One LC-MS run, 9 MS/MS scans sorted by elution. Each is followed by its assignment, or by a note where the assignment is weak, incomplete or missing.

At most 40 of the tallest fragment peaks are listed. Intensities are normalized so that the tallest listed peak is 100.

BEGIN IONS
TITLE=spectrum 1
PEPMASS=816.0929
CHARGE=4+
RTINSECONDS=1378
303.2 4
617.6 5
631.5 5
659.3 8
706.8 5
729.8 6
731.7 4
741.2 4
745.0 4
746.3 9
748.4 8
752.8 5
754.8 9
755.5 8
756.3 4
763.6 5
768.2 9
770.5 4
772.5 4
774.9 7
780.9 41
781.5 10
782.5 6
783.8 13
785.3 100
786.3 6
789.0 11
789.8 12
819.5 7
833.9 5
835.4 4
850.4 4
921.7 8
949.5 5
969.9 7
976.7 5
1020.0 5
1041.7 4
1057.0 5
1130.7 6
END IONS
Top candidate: no confident match

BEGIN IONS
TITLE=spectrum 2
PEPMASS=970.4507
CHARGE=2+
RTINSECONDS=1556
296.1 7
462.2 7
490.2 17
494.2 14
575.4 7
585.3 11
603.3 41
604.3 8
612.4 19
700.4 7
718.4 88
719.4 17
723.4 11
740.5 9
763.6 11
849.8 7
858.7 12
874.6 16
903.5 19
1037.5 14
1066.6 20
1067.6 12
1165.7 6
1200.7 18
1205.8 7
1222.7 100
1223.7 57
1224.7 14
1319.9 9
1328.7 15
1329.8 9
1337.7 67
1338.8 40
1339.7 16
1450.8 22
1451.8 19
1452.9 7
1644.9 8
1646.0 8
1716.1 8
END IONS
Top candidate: none found

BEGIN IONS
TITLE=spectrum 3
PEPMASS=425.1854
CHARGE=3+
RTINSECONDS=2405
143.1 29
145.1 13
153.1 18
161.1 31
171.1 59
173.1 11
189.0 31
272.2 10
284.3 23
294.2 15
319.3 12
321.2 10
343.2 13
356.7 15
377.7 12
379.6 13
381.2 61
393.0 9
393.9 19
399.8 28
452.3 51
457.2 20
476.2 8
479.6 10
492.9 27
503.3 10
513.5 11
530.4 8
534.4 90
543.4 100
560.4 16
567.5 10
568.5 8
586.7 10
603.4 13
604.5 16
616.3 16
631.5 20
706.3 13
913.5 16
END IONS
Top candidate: no peptide assigned

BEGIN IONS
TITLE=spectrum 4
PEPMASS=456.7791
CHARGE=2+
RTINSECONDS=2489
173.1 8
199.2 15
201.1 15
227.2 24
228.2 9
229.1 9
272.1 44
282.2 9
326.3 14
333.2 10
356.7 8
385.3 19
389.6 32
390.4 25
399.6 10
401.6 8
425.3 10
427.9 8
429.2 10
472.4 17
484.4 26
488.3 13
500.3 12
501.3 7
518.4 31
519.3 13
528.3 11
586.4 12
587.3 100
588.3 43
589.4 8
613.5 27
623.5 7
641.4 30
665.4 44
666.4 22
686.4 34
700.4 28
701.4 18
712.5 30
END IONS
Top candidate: VTVEVIPR (confidence 0.90)
Interpreted peaks: 173.1: a2+, 201.1: b2+, 272.1: y2+ or a3+, 282.2: b3-H2O+, 356.7: y6++, 385.3: y3+, 429.2: b4+, 484.4: y4+, 528.3: b5+, 613.5: y5+, 623.5: b6-H2O+, 641.4: b6+, 712.5: y6+

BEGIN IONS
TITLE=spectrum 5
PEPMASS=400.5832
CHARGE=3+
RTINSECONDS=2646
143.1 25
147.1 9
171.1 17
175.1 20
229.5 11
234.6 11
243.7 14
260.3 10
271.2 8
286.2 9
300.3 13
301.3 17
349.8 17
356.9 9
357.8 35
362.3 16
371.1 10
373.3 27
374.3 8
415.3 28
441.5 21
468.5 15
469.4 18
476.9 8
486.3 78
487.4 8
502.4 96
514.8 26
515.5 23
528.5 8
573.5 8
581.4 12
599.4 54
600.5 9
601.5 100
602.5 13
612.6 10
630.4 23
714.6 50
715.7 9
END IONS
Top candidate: unidentified

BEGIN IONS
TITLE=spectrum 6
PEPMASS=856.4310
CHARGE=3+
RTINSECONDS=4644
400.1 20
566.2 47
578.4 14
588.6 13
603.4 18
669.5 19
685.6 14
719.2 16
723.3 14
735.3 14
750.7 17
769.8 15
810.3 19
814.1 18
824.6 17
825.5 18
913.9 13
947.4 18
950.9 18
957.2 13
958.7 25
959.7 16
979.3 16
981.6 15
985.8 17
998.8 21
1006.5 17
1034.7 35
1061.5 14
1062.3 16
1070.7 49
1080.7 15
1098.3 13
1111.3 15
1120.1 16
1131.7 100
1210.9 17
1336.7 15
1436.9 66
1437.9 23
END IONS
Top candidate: AGEAVQLQC[Carbamidomethyl]LAHGTPPLTFQWSR (confidence 0.90)
Interpreted peaks: 566.2: y9++, 669.5: b7+, 719.2: b14++, 814.1: y21+++, 824.6: y6+, 1006.5: y17++, 1034.7: y8+, 1070.7: b10+ or y18++, 1111.3: y19-H2O++, 1120.1: y19++, 1131.7: y9+, 1436.9: b14+, 1437.9: b14+ isotope

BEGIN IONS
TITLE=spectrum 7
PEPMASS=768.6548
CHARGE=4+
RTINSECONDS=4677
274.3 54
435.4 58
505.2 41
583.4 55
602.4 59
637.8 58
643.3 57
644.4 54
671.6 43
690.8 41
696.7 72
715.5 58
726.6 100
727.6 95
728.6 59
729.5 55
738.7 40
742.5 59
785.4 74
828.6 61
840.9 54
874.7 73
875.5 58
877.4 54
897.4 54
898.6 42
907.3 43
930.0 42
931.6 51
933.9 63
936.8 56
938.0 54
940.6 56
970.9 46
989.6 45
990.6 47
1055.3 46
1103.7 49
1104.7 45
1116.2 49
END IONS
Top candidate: no confident match

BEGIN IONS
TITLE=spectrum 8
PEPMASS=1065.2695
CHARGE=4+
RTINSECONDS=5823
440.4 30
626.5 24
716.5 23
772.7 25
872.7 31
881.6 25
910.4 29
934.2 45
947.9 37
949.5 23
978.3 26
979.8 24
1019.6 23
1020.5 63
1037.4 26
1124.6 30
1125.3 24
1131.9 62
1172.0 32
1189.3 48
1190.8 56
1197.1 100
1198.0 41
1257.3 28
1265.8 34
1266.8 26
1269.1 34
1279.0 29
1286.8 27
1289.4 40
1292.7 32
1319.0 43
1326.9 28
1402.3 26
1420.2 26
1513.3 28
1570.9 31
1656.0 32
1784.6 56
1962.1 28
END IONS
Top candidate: no confident match

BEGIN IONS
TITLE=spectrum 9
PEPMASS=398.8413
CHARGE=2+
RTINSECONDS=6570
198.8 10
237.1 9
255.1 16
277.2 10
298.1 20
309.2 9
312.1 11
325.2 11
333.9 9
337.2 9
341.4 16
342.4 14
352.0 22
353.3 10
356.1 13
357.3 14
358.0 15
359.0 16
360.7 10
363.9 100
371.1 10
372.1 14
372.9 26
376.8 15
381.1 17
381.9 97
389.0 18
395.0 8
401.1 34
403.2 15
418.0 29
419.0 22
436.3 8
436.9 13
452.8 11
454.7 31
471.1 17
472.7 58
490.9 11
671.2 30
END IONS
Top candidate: unassigned

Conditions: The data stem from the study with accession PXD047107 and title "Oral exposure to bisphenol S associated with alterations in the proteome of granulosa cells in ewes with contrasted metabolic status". Sample: Ovis aries. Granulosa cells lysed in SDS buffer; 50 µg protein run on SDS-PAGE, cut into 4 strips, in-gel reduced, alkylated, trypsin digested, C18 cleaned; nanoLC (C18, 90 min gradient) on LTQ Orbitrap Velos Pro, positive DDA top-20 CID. Recorded for this sample: strain: Ile-de-France; material: granulosa cells from preovulatory follicles; fraction: gel band 1. Proteolysis was carried out with trypsin. Mass spectrometer used: LTQ Orbitrap Velos. Fragments were measured at unit resolution, so match them within 0.5 m/z.